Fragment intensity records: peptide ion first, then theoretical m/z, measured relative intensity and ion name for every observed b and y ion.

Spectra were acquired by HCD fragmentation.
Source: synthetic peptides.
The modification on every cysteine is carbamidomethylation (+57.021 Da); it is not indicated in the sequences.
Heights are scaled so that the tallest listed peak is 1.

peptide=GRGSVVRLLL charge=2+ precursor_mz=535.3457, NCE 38
132.102,"0.10" y1 / 214.130,"0.18" b2 / 245.186,"0.18" y2 / 278.664,"0.05" b6²⁺ / 356.714,"0.64" b7²⁺ / 358.183,"0.05" b4
413.256,"0.15" b8²⁺ / 457.252,"0.41" b5 / 469.798,"0.21" b9²⁺ / 506.835,"0.03" y9²⁺ / 514.371,"0.08" y4 / 556.320,"0.21" b6
613.440,"0.23" y5 / 712.508,"0.15" y6 / 799.540,"0.23" y7 / 856.561,"1.00" y8

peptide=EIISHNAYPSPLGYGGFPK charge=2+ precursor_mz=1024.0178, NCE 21
147.113,"0.04" y1 / 243.134,"0.04" b2 / 244.166,"0.31" y2 / 505.277,"0.12" y5 / 580.309,"0.14" b5 / 694.352,"0.19" b6
725.362,"0.09" y7 / 765.389,"0.36" b7 / 802.896,"0.25" y15²⁺ / 846.412,"0.44" y16²⁺ / 902.439,"0.04" b17²⁺ / 902.954,"0.27" y17²⁺
928.452,"0.87" b8 / 935.499,"0.15" y9 / 950.965,"0.05" b18²⁺ / 959.497,"0.11" y18²⁺ / 1112.537,"0.05" b10 / 1119.583,"1.00" y11
1282.647,"0.38" y12 / 1322.674,"0.09" b12 / 1353.684,"0.17" y13 / 1467.727,"0.20" y14 / 1542.759,"0.10" b14 / 1803.870,"0.16" b17

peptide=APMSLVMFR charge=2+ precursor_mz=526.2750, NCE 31
169.097,"0.21" b2 / 175.119,"0.05" y1 / 300.138,"0.03" b3 / 322.187,"0.04" y2 / 387.170,"0.05" b4 / 453.228,"0.15" y3
490.756,"0.44" y8²⁺ / 500.254,"0.02" b5 / 552.296,"0.34" y4 / 599.322,"0.01" b6 / 665.380,"0.25" y5 / 752.412,"1.00" y6
883.453,"0.77" y7 / 980.506,"0.08" y8

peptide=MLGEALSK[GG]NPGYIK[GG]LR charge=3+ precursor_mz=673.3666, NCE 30
175.119,"0.07" y1 / 245.132,"0.34" b2 / 288.203,"0.10" y2 / 302.153,"0.12" b3 / 322.216,"0.02" y4²⁺ / 431.196,"0.06" b4
480.785,"0.37" y7²⁺ / 502.233,"0.07" b5 / 530.341,"0.23" y3 / 537.806,"0.03" y8²⁺ / 615.317,"0.05" b6 / 643.425,"0.29" y4
658.875,"0.08" y9²⁺ / 702.391,"0.22" y10²⁺ / 758.933,"0.13" y11²⁺ / 794.452,"0.18" y12²⁺ / 806.488,"0.20" y5 / 858.973,"0.05" y13²⁺
863.510,"0.20" y6 / 887.484,"0.50" y14²⁺ / 944.026,"0.11" y15²⁺ / 960.562,"1.00" y7 / 1058.530,"0.06" b9 / 1074.605,"0.32" y8
1316.743,"0.05" y9 / 1403.775,"0.06" y10

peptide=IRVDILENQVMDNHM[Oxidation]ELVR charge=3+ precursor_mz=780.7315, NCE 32
175.119,"0.59" y1 / 387.271,"0.21" y3 / 400.708,"0.21" y6²⁺ / 420.253,"0.13" b7²⁺ / 457.729,"0.21" y7²⁺ / 477.274,"0.31" b8²⁺
484.288,"0.41" b4 / 516.314,"0.21" y4 / 541.304,"0.46" b9²⁺ / 580.763,"0.33" y9²⁺ / 597.372,"0.44" b5 / 663.349,"0.23" y5
710.456,"0.92" b6 / 751.348,"0.13" y12²⁺ / 800.408,"0.21" y6 / 839.499,"1.00" b7 / 914.451,"0.21" y7 / 953.541,"0.59" b8
977.461,"0.23" b16²⁺ / 1029.478,"0.38" y8 / 1081.600,"0.87" b9 / 1160.519,"0.72" y9 / 1180.668,"0.41" b10 / 1259.587,"0.28" y10
1426.736,"0.23" b12

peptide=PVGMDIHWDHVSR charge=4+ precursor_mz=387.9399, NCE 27
175.119,"0.14" y1 / 181.113,"0.03" y3²⁺ / 197.128,"0.22" b2 / 249.643,"0.20" y4²⁺ / 254.150,"0.09" b3 / 262.151,"0.44" y2
350.514,"0.32" y8³⁺ / 361.219,"0.42" y3 / 375.684,"0.01" b7²⁺ / 385.190,"0.04" b4 / 388.856,"0.06" y9³⁺ / 396.847,"0.03" b10³⁺
400.196,"0.30" y6²⁺ / 432.536,"0.12" y10³⁺ / 451.544,"0.27" y11³⁺ / 468.725,"1.00" y7²⁺ / 484.566,"0.05" y12³⁺ / 498.278,"0.32" y4
500.217,"0.36" b5 / 525.267,"0.25" y8²⁺ / 526.237,"0.08" b9²⁺ / 582.781,"0.57" y9²⁺ / 594.766,"0.04" b10²⁺ / 613.305,"0.34" y5
648.301,"0.15" y10²⁺ / 676.812,"0.73" y11²⁺ / 799.385,"0.53" y6 / 936.443,"0.13" y7 / 1051.467,"0.01" b9

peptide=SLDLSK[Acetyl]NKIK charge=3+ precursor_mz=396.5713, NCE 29
147.113,"0.23" y1 / 201.123,"1.00" b2 / 260.197,"0.09" y2 / 316.150,"0.06" b3 / 336.724,"0.03" y5²⁺ / 380.240,"0.31" y6²⁺
388.292,"0.04" y3 / 436.782,"0.22" y7²⁺ / 494.295,"0.50" y8²⁺ / 502.335,"0.13" y4 / 550.837,"0.05" y9²⁺ / 672.440,"0.13" y5
759.472,"0.65" y6 / 872.556,"0.02" y7 / 987.583,"0.01" y8

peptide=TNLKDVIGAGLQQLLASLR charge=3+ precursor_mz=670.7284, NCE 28
175.119,"0.09" y1 / 216.098,"0.11" b2 / 288.203,"0.09" y2 / 329.182,"0.06" b3 / 375.235,"0.38" y3 / 400.753,"0.02" y7²⁺
421.243,"0.02" b8²⁺ / 446.272,"0.72" y4 / 456.761,"0.11" b9²⁺ / 457.277,"0.03" b4 / 464.782,"0.09" y8²⁺ / 485.272,"0.21" b10²⁺
521.324,"0.02" y9²⁺ / 541.814,"0.06" b11²⁺ / 559.356,"1.00" y5 / 572.304,"0.02" b5 / 585.354,"0.03" y11²⁺ / 605.843,"0.12" b12²⁺
613.864,"0.03" y12²⁺ / 669.872,"0.29" b13²⁺ / 671.372,"0.63" b6 / 672.440,"0.65" y6 / 726.414,"0.15" b14²⁺ / 784.456,"0.32" b7
800.499,"0.84" y7 / 841.478,"0.14" b8 / 912.515,"0.31" b9 / 928.557,"0.63" y8 / 969.536,"0.65" b10 / 1082.620,"0.22" b11
1098.663,"0.10" y10 / 1210.679,"0.07" b12

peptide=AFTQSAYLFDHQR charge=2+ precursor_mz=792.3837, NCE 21
175.119,"0.10" y1 / 219.113,"0.15" b2 / 303.178,"0.18" y2 / 320.160,"0.08" b3 / 440.236,"0.24" y3 / 448.219,"0.06" b4
535.251,"0.11" b5 / 555.263,"0.36" y4 / 568.778,"0.06" y9²⁺ / 606.288,"0.18" b6 / 632.807,"0.24" y10²⁺ / 683.331,"1.00" y11²⁺
702.332,"0.48" y5 / 756.865,"0.14" y12²⁺ / 769.352,"0.16" b7 / 815.416,"0.50" y6 / 882.436,"0.14" b8 / 978.479,"0.65" y7
1029.504,"0.08" b9 / 1049.516,"0.32" y8 / 1136.548,"0.46" y9 / 1144.531,"0.08" b10 / 1264.607,"0.10" y10 / 1281.590,"0.09" b11
1365.655,"0.03" y11 / 1409.648,"0.03" b12

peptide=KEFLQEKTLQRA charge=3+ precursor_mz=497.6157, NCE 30
246.156,"0.04" y2 / 258.145,"0.08" b2 / 294.677,"0.04" y5²⁺ / 358.724,"0.11" y6²⁺ / 374.215,"0.21" y3 / 405.213,"0.05" b3
423.246,"0.04" y7²⁺ / 487.299,"0.37" y4 / 502.774,"0.04" b8²⁺ / 518.297,"0.09" b4 / 543.817,"0.21" y9²⁺ / 588.346,"0.85" y5
617.351,"0.81" y10²⁺ / 646.356,"0.09" b5 / 681.872,"1.00" y11²⁺ / 716.441,"0.20" y6 / 775.398,"0.09" b6 / 845.484,"0.13" y7
903.493,"0.04" b7 / 973.543,"0.08" y8 / 1086.627,"0.01" y9

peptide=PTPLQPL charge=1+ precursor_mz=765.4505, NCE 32
132.102,"0.22" y1 / 199.108,"0.35" b2 / 229.155,"0.32" y2 / 296.160,"0.14" b3 / 357.213,"0.22" y3 / 409.245,"0.50" b4
537.303,"1.00" b5 / 567.350,"0.67" y5 / 634.356,"0.08" b6 / 668.398,"0.07" y6

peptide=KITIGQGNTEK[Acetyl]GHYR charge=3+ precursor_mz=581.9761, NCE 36
175.119,"0.31" y1 / 238.124,"0.11" y3²⁺ / 242.186,"0.12" b2 / 338.182,"0.40" y2 / 343.234,"0.09" b3 / 351.688,"0.11" y5²⁺
456.318,"0.11" b4 / 466.733,"0.05" y7²⁺ / 475.241,"0.20" y3 / 513.340,"0.05" b5 / 532.263,"1.00" y4 / 552.265,"0.09" y9²⁺
641.398,"0.03" b6 / 644.805,"0.28" y11²⁺ / 701.347,"0.15" y12²⁺ / 702.368,"0.88" y5 / 751.871,"0.09" y13²⁺ / 812.462,"0.06" b8
831.411,"0.43" y6 / 932.458,"0.37" y7 / 1046.501,"0.17" y8 / 1103.523,"0.42" y9 / 1288.603,"0.31" y11